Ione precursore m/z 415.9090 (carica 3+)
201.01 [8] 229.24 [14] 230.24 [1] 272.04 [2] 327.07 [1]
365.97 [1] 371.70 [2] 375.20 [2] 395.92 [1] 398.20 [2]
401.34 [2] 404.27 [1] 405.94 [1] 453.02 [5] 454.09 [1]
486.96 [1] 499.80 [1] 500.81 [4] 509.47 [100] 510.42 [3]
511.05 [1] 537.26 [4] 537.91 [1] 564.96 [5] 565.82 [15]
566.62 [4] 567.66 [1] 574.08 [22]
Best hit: VEINSSIKVEK - 99%
Modifications: none; Formula: C54H96N14O19; Error: +6.1 ppm; Bonds covered: 3 of 10; Residues whose order the peaks leave open: N4-K11
What each peak is: {"y9++": 509.47, "y10++": 574.08, "b2": 229.24, "a2": 201.01, "y10-H2O++": 564.96, "y8++": 453.02}

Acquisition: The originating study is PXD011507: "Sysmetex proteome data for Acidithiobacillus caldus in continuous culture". The sample was prepared from Acidithiobacillus caldus. Reference proteome of the acidophilic sulfur-oxidising bacterium Acidithiobacillus caldus grown axenically in continuous culture, part of a biomining project studying planktonic and biofilm cells of single and mixed acidophile cultures on chalcopyrite. Experimental condition: strain: DSM 8584; genome: GCF_000175575.2; setting: axenic continuous culture, 38 °C; medium: Mackintosh basal salt medium with 5 mM potassium tetrathionate, pH 2.0. Protein digestion was performed with trypsin. Instrument: LTQ Orbitrap Elite, CID. MS2 resolution: low (0.5 m/z tolerance).